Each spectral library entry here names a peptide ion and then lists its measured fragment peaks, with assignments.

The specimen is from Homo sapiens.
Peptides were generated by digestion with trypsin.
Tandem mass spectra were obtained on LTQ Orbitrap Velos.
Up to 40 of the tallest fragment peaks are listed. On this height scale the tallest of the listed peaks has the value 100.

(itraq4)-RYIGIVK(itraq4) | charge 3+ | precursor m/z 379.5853
110.070 ... 18
136.075 ... 13 Imm-Y
143.117 ... 8
145.106 ... 11
151.108 ... 8 b1++
163.117 ... 11
175.118 ... 6
195.644 ... 6 y2++
198.106 ... 6
218.642 ... 23
232.639 ... 18 b2++
266.671 ... 11
275.183 ... 31
280.176 ... 7 b3-H2O++
287.184 ... 18
289.182 ... 9 b3++
289.207 ... 6
291.213 ... 100 y1+
296.515 ... 10
303.694 ... 9
317.691 ... 30 b4++
360.236 ... 31
374.233 ... 8 b5++
388.277 ... 5
390.281 ... 76 y2+
390.451 ... 24
390.697 ... 17
447.245 ... 10 b2-NH3+
464.271 ... 8 b2+
490.272 ... 6
496.819 ... 11
503.364 ... 9 y3+
549.360 ... 7 a3+
560.385 ... 20 y4+
606.381 ... 8 a4+
617.349 ... 24 b4-NH3+
632.371 ... 6
634.376 ... 72 b4+
719.463 ... 20 a5+
747.459 ... 21 b5+
Match confidence: 0.99

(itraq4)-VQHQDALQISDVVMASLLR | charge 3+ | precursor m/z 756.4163
110.071 ... 7 Imm-H
120.081 ... 8
163.119 ... 10
175.119 ... 13 y1+
201.124 ... 6 IS internal
242.149 ... 9 LQ internal
291.215 ... 11
319.180 ... 7 b4++
372.236 ... 6 b2+
376.694 ... 81 b5++
398.215 ... 8
411.214 ... 6
412.213 ... 100 b6++
429.088 ... 32
444.262 ... 29
444.444 ... 11
444.513 ... 27
454.758 ... 17
468.755 ... 36 b7++
477.268 ... 23
488.323 ... 8 y4+
509.298 ... 13 b3+
518.787 ... 10
532.784 ... 67 b8++
559.356 ... 21 y5+
589.827 ... 7
619.354 ... 9
637.352 ... 6 b4+
643.349 ... 17
681.353 ... 7 b11-H2O++
681.844 ... 8 b11-NH3++
690.408 ... 27
690.856 ... 12
752.380 ... 16 b5+
789.466 ... 35 y7+
823.420 ... 22 b6+
888.530 ... 15 y8+
936.503 ... 21 b7+
1003.564 ... 9 y9+
1090.593 ... 11 y10+
Match confidence: 0.99

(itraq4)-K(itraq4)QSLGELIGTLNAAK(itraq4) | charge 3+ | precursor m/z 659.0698
110.071 ... 20
136.076 ... 63
145.107 ... 28
149.023 ... 12
159.092 ... 17
163.118 ... 27
175.119 ... 17
228.183 ... 14
265.082 ... 9
272.172 ... 22
291.215 ... 26 y1+
301.199 ... 22
362.252 ... 14 y2+
385.252 ... 20
426.770 ... 15
433.289 ... 16 y3+
450.774 ... 30
459.286 ... 11
464.770 ... 33
466.277 ... 100 b6++
506.300 ... 11
508.822 ... 11
522.818 ... 72 b7++
544.370 ... 17
547.332 ... 29 y4+
578.825 ... 21
579.318 ... 17
603.386 ... 25
607.870 ... 10 b9++
626.839 ... 9
627.334 ... 58
649.390 ... 11 b10-H2O++
651.281 ... 16
688.384 ... 13
710.372 ... 15
719.376 ... 13
730.449 ... 46
818.485 ... 24 y7+
900.552 ... 29
931.549 ... 19 b6+
Match confidence: 0.99

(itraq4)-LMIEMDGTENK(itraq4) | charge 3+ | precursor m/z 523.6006
102.055 ... 14 Imm-E
104.053 ... 20 Imm-M
110.072 ... 100
120.081 ... 37
136.077 ... 36
145.109 ... 47 tag ion
145.117 ... 14
163.120 ... 72
175.120 ... 24
228.184 ... 19
258.195 ... 16 b1+
280.180 ... 25
291.217 ... 80 y1+
330.738 ... 19
348.239 ... 20
376.218 ... 24
388.268 ... 46
389.238 ... 48 b2+
405.261 ... 72 y2+
413.229 ... 16
416.763 ... 13
418.762 ... 12
432.761 ... 39
445.293 ... 14
468.250 ... 22
474.326 ... 17 a3+
488.288 ... 13
500.295 ... 15
502.322 ... 64 b3+
514.291 ... 21
516.294 ... 35 y3-H2O+
525.323 ... 15
534.303 ... 43 y3+
578.835 ... 12
603.308 ... 18
605.344 ... 17
631.365 ... 98 b4+
674.368 ... 13 y5-H2O+
692.374 ... 12 y5+
712.373 ... 16
Match confidence: 0.99

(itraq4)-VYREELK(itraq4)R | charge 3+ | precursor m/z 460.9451
110.072 ... 40
145.109 ... 29 tag ion
163.120 ... 70
175.120 ... 53 y1+
216.125 ... 62
228.185 ... 10
280.706 ... 20 y3++
288.205 ... 72
291.217 ... 47
301.202 ... 10
337.710 ... 13
345.228 ... 12 y4++
346.242 ... 20
402.250 ... 13
408.915 ... 23
420.171 ... 10
432.206 ... 18
440.938 ... 57
444.278 ... 30
444.512 ... 14
446.942 ... 19
452.945 ... 11
454.943 ... 17 parent-H2O+++
455.274 ... 100 parent-NH3+++
458.629 ... 20
458.961 ... 22
459.078 ... 34
459.276 ... 58
531.838 ... 17
537.570 ... 25
537.820 ... 25
560.820 ... 13 y7-NH3++
569.334 ... 22 y7++
578.346 ... 18
588.852 ... 19
610.359 ... 21
612.376 ... 11
612.870 ... 23
618.868 ... 67
634.268 ... 41
Match confidence: 0.95

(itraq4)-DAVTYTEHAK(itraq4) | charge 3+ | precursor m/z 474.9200
102.055 ... 8 Imm-E
110.071 ... 73 Imm-H
136.076 ... 48 Imm-Y
145.108 ... 11 tag ion
163.119 ... 16
175.119 ... 5
187.072 ... 5
188.151 ... 6
209.104 ... 6 HA internal
221.104 ... 6
237.123 ... 8
249.099 ... 8 EH-H2O internal
250.160 ... 65 y3++
260.137 ... 16 b1+
267.109 ... 5 EH internal
291.216 ... 64 y1+
305.676 ... 9 y4-H2O++
331.174 ... 16 b2+
362.253 ... 100 y2+
365.206 ... 6 y5++
402.248 ... 19 a3+
430.243 ... 55 b3+
444.270 ... 50
444.523 ... 10
445.768 ... 22
468.916 ... 7 parent-H2O+++
473.281 ... 7
487.263 ... 12
499.312 ... 48 y3+
513.280 ... 66 b4-H2O+
531.293 ... 38 b4+
583.001 ... 8
610.344 ... 13 y4-H2O+
628.355 ... 14 y4+
666.360 ... 5 a5+
676.344 ... 16 b5-H2O+
694.354 ... 12 b5+
729.401 ... 14 y5+
777.391 ... 20 b6-H2O+
795.402 ... 5 b6+
Match confidence: 0.99